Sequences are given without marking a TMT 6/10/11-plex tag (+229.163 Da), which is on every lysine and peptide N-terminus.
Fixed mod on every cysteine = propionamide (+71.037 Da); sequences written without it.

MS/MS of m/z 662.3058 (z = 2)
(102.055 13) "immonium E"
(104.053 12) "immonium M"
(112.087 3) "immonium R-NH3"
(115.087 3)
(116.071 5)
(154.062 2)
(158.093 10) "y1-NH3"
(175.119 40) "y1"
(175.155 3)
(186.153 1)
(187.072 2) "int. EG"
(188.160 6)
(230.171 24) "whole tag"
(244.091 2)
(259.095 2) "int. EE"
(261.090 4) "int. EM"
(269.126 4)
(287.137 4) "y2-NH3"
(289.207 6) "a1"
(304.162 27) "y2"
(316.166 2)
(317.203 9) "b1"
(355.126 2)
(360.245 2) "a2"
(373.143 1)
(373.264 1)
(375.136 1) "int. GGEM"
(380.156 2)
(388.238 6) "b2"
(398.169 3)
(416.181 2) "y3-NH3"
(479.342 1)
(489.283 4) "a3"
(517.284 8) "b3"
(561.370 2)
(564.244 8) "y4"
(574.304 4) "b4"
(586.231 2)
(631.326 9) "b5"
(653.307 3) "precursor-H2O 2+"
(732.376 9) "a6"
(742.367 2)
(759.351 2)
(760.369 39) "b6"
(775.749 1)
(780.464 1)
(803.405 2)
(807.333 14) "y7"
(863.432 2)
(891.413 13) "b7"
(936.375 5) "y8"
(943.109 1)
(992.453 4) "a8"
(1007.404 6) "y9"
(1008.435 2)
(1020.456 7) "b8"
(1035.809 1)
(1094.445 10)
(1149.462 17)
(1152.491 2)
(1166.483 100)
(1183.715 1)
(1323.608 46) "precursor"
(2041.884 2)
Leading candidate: SAEGGEMEER
Posterior probability: 0.99
Modified residues: only the fixed ones
Calculated monoisotopic mass: 1322.5975 Da
Share of listed intensity explained: 65%
Bonds covered: 9 of 9
Source protein: Calcium-transporting ATPase (Atp2b3, Q0VF55)
Position in protein: 336-345
Observed mass: 1322.597 Da

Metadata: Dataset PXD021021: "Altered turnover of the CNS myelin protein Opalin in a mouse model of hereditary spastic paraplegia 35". Derived from Mus musculus. Sample details: material: brain myelin; mixed conditions: wild type and FA2H knockout at 6, 13 and 17 months. Enzyme used for proteolysis: trypsin. For these measurements the instrument was LTQ Orbitrap Velos. Fragment peaks have been charge-reduced to 1+ wherever their charge could be determined.